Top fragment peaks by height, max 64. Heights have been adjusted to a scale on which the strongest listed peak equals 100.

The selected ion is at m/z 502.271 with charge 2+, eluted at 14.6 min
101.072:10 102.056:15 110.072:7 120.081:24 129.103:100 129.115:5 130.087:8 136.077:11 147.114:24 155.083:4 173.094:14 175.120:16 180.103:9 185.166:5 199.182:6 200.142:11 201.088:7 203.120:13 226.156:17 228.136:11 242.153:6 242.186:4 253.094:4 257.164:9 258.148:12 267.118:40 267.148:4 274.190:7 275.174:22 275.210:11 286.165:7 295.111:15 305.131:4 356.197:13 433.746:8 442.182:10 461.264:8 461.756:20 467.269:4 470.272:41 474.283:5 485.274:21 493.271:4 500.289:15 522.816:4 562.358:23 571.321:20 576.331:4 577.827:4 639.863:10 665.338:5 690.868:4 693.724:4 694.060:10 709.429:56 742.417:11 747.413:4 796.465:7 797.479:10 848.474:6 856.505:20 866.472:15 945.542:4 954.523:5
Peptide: M(+15.99)FFSSLKK
Assignment confidence: 0.99
Modified residues: oxidation on M1
Matched intensity: 44%
Backbone bonds with an ion: 5 of 7
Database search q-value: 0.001
Protein match: Uncharacterized protein (DEACI_2559, A0A8S0VXN0)
Species: Acididesulfobacillus acetoxydans
Stretches of unproven order: S4-L6
Fragment annotation: immonium F (120.081); y1-18 (129.103); y1-17 (130.087); y1 (147.114); a2 (267.118); y2 (275.210); b2 (295.111); b3 (442.182); precursor-64^2 (470.272); y5 (562.358); y6 (709.429); y7 (856.505)

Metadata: This sample is of Acididesulfobacillus acetoxydans origin. Sample details: strain: DSM 29876; material: cells; medium: anoxic basal medium with glycerol and yeast extract; time: mid-exponential phase; treatment: sulfate as electron acceptor (20 mM sulfate). The peptides come from proteins digested with trypsin. The peptide ions were fragmented by HCD; the mass spectrometer was Orbitrap Exploris 480.